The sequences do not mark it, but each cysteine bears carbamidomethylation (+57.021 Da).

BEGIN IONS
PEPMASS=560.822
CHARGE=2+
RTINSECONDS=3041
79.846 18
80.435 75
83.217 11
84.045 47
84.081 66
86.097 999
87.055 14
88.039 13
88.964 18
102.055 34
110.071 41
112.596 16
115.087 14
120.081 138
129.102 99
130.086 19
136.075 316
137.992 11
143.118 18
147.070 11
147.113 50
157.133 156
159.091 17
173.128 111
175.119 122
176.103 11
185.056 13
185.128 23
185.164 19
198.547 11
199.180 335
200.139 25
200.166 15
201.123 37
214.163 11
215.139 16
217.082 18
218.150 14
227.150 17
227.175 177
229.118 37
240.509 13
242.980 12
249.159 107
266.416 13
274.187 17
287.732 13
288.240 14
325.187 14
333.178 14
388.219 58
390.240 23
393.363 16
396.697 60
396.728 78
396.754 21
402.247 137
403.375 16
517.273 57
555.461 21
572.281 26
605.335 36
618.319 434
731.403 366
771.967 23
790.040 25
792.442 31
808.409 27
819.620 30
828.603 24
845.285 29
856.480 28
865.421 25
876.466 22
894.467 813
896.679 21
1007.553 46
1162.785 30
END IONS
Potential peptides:
  LLYLTDQVR (confident)
PTMs: none; Intensity explained: 66%; Bonds covered: 8 of 8
Peak assignments:
84.045: imm(Q-NH3)
86.097: imm(L/I)
88.039: imm(D)
136.075: imm(Y)
175.119: y1
199.180: a2
215.139: internal LT
217.082: internal TD
227.175: b2
274.187: y2
390.240: b3
402.247: y3
517.273: y4
618.319: y5
731.403: y6
894.467: y7
1007.553: y8

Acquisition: Sample from Schistosoma mansoni. Experimental condition: material: esophageal fragment of adult worm; time: adult, 45 days after mouse infection. Proteins were digested with trypsin. Recorded on Q Exactive HF.